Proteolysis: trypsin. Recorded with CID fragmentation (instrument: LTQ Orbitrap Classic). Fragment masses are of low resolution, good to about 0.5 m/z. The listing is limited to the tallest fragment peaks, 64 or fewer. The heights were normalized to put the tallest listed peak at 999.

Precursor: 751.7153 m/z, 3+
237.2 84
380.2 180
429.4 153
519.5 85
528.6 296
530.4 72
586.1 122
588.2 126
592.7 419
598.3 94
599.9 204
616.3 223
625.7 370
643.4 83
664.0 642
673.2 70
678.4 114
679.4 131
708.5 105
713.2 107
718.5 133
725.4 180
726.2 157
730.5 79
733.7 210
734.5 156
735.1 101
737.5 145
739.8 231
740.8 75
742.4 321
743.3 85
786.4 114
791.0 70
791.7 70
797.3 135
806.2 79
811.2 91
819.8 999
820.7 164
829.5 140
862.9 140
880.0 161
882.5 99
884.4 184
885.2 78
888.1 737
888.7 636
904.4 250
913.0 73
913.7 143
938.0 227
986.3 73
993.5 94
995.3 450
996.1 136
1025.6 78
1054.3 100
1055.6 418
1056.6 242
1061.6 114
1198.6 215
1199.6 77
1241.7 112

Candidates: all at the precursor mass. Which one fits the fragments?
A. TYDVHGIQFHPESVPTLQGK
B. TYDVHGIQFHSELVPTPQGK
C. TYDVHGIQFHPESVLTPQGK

Option C. The matched b and y ions number 23 for A, 23 for B and 26 for C.

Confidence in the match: confident
Peak identities:
* 237.2 = a2+
* 380.2 = b3+
* 528.6 = y10++
* 530.4 = y5+
* 592.7 = y16+++
* 598.3 = b5-H2O+
* 599.9 = b10++
* 616.3 = b5+
* 625.7 = y17+++
* 643.4 = y6+
* 664.0 = y18+++
* 673.2 = b6+
* 713.2 = b12++
* 725.4 = y7-NH3+ or y13-H2O++
* 742.4 = y7+
* 743.3 = y7+ isotope
* 786.4 = b7+
* 791.0 = y14++
* 806.2 = b14++
* 819.8 = y15++
* 829.5 = y8+
* 888.1 = y16++
* 913.0 = b16++
* 938.0 = y17++
* 995.3 = y18++
* 1025.6 = b18++
* 1054.3 = b19++
* 1055.6 = y10+
* 1056.6 = y10+ isotope
* 1061.6 = b9+
* 1198.6 = b10+
* 1199.6 = b10+ isotope